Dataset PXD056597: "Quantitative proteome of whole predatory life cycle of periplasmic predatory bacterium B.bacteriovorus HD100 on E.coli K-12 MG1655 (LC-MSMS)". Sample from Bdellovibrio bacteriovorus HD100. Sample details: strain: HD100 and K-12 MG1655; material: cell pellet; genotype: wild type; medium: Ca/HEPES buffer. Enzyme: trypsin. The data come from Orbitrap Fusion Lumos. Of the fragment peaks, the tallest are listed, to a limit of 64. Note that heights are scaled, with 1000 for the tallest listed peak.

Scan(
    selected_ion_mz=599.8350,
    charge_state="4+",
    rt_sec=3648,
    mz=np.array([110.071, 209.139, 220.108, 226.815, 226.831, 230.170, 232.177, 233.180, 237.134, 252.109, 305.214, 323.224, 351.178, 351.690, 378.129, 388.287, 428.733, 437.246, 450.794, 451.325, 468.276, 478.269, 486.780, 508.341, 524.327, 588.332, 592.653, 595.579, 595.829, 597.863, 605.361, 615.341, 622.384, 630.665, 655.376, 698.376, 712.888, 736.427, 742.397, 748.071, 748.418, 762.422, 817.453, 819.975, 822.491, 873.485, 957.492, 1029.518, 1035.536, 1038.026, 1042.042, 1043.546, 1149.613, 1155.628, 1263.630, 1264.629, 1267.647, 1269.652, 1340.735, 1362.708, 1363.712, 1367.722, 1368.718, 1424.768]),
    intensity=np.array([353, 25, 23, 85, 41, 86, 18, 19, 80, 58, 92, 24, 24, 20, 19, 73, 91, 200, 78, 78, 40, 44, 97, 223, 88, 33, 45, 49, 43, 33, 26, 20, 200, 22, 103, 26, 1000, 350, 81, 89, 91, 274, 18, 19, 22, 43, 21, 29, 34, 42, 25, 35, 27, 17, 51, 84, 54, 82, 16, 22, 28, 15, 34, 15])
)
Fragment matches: y2 508.341 | y3 622.384 | y4 736.427 | y5 873.485 | y5^2 437.246 | y6^2 486.780 | b1 468.276 | b2^2 450.794 | b3^2 524.327 | b4^2 597.863 | b5^2 655.376 | b6 1424.768 | b6^2 712.888 | b7^2 762.422 | y3-17 605.361 | y5-17^2 428.733 | y6-17^2 478.269 | prec-17^4 595.579 | int. VH-28 209.139 | int. VH 237.134 | int. HN 252.109 | int. VHN 351.178 | int. FDD 378.129 | immonium H 110.071 | tag ion 305.214 | prec-17^4 isotope 595.829
Top candidate: (+304.21)-YK(+304.21)FFDDVHNNGK(+304.21) [0.99]
Chemical formula: C92[13C]21H169N21[15N]6O29
Calculated mass: 2395.3106 Da
Mass error: +0.1 ppm
Cleavages seen: 10 of 11
Organism: Bdellovibrio bacteriovorus
Precursor neutral mass: 2395.311 Da
Order not fixed by the main ion series: G11-K12